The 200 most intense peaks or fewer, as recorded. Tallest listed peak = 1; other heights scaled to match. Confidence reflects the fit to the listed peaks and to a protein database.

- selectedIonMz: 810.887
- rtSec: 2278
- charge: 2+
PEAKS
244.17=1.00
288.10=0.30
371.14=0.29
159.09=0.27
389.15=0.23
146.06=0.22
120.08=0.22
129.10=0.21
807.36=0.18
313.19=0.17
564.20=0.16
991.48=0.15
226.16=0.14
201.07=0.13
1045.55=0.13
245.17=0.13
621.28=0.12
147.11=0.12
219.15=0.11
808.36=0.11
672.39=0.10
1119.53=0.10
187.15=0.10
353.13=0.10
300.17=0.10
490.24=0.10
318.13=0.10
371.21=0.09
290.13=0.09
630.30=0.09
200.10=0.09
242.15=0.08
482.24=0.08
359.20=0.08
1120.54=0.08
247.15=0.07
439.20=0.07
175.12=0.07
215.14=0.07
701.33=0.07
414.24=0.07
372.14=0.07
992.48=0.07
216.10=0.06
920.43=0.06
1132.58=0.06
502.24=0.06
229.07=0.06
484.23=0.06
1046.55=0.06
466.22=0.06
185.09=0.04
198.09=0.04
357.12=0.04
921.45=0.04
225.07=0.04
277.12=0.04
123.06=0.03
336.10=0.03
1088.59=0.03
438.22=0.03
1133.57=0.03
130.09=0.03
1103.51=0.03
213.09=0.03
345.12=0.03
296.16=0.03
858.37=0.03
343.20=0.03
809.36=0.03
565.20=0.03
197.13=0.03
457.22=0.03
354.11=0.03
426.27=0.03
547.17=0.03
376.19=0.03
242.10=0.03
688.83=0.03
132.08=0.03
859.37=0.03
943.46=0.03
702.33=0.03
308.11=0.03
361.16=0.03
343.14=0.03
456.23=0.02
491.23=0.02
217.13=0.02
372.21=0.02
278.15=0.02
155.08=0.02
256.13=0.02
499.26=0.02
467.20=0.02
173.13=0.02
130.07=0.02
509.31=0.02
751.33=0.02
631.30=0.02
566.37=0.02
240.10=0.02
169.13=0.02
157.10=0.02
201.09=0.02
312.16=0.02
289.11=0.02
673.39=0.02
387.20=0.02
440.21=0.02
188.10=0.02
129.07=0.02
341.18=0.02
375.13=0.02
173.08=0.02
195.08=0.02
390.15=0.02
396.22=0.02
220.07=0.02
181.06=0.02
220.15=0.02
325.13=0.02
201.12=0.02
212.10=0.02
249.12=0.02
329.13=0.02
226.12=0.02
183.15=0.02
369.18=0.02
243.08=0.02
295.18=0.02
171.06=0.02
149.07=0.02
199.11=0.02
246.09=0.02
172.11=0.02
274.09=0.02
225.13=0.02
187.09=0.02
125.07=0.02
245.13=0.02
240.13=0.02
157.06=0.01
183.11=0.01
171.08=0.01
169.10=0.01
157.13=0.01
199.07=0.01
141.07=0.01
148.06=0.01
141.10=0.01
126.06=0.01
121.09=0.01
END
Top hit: (+26.02)-M(+15.99)NTLQAIWMMDPK (fairly confident)
Monoisotopic mass: 1619.7510 Da; Share of listed intensity explained: 63%; Protein match: Heat shock protein 75 kDa, mitochondrial (TRAP1, Q12931); Residues: 292-304; Organism: Homo sapiens; Observed mass: 1619.759 Da
Fragment assignments:
- y1, 147.11
- y2, 244.17
- y3, 359.20
- y4, 490.24
- y5, 621.28
- y6, 807.36
- y8, 991.48
- y9, 1119.53
- b2, 288.10
- b3, 389.15
- b5, 630.30
- b6, 701.33
- y1-H2O, 129.10
- y1-NH3, 130.09
- y2-H2O, 226.16
- y3-H2O, 341.18
- b3-H2O, 371.14
- b4-H2O, 484.23
- a1, 146.06
- a3, 361.16
- int(QA-CO), 172.11
- int(DP-CO), 185.09
- int(TL-CO), 187.15
- int(NT-CO), 188.10
- int(TL-H2O), 197.13
- int(NT-H2O), 198.09
- int(QA), 200.10
- int(DP), 213.09
- int(TL), 215.14
- int(NT), 216.10
- int(LQ), 242.15
- int(WM-CO), 290.13
- int(IW), 300.17
- int(LQA), 313.19
- int(WM), 318.13
- int(TLQ), 343.20
- int(AIW), 371.21
- int(TLQA), 414.24
- int(WMMD), 564.20
- immonium W, 159.09
- y2 13C, 245.17
- b2 13C, 289.11
- b3-H2O 13C, 372.14
- int(AIW) 13C, 372.21
- int(WMMD) 13C, 565.20
- b5 13C, 631.30
- b6 13C, 702.33
- y6 13C, 808.36
- y6 13C2, 809.36
- y8 13C, 992.48
- y9 13C, 1120.54

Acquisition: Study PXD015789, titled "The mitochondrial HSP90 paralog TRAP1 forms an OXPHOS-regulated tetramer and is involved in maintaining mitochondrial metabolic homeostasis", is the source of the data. Sample origin: Homo sapiens. Sample details: strain: HEK293T; material: mitochondrial lysate pull-down; treatment: bait: TRAP1 wild type. Protease: trypsin. The instrument in this experiment was Q Exactive; ions were fragmented by HCD.